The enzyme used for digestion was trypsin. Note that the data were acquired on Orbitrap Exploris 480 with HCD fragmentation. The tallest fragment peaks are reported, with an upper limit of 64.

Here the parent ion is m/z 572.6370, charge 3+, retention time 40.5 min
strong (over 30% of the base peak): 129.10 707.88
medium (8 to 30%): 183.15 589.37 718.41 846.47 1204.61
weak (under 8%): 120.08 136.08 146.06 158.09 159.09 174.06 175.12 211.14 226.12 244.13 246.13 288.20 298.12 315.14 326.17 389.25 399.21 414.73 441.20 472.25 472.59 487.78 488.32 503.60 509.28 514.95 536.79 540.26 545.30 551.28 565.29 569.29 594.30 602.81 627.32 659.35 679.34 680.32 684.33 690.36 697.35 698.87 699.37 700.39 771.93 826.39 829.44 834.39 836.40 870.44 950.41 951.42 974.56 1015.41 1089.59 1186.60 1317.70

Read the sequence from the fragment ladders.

From precursor m/z 572.6370 and charge 3+, the neutral mass comes to 1714.889 Da.

Here is the y series, read from the C-terminus and starting from water plus a proton (19.018):
y1 175.12: +156.10 = R
y2 288.20: +113.08 = L/I
y3 389.25: +101.05 = T
y4 488.32: +99.07 = V
y5 589.37: +101.05 = T
y6 718.41: +129.04 = E
y7 846.47: +128.06 = Q
y8 974.56: +128.09 = K
y9 1089.59: +115.03 = D
y10 1204.61: +115.02 = D
y11 1317.70: +113.09 = L/I
Subtract the last y ion from the whole peptide (MH+): 398.20 = an unassigned stretch

b fragments, read from the N-terminus, starting with one proton (1.007):
b1 174.06: +173.05 = M with the terminal +42.01
b3 399.21: +225.15 = a gap consistent with K + P
b5 627.32: +228.11 = a gap consistent with D + L/I, or E + V, or M + P
b7 870.44: +243.12 = a gap consistent with D + K, or G + W, or R + S

Reading, N- to C-terminus: [Acetyl]-M[gap 225.15]LDDKQETVTLR (unresolved stretches are given as masses). L = Leu or Ile.

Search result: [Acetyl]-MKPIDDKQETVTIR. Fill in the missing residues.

KP accounts for the 225.15 gap (calc. 225.148).
Its calculated mass is 1714.892 Da, and the precursor gives 1714.889.

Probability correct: 99%
Labelled peaks: 146.06 [a1], 158.09 [y1-NH3], 174.06 [b1], 175.12 [y1], 183.15 [internal-PI-CO], 211.14 [internal-PI], 244.13 [internal-DK], 288.20 [y2], 326.17 [internal-PID], 389.25 [y3], 399.21 [b3], 414.73 [y7-H2O++], 441.20 [internal-PIDD], 472.25 [y12+++], 472.59 [y12+++ isotope], 487.78 [y8++], 488.32 [y4], 514.95 [y13+++], 536.79 [y9-NH3++], 545.30 [y9++], 569.29 [internal-PIDDK], 589.37 [y5], 594.30 [y10-NH3++], 602.81 [y10++], 627.32 [b5], 659.35 [y11++], 697.35 [internal-PIDDKQ], 698.87 [y12-H2O++], 699.37 [y12-NH3++], 700.39 [y6-H2O], 707.88 [y12++], 718.41 [y6], 771.93 [y13++], 829.44 [y7-NH3], 846.47 [y7], 870.44 [b7], 974.56 [y8], 1089.59 [y9], 1186.60 [y10-H2O], 1204.61 [y10], 1317.70 [y11]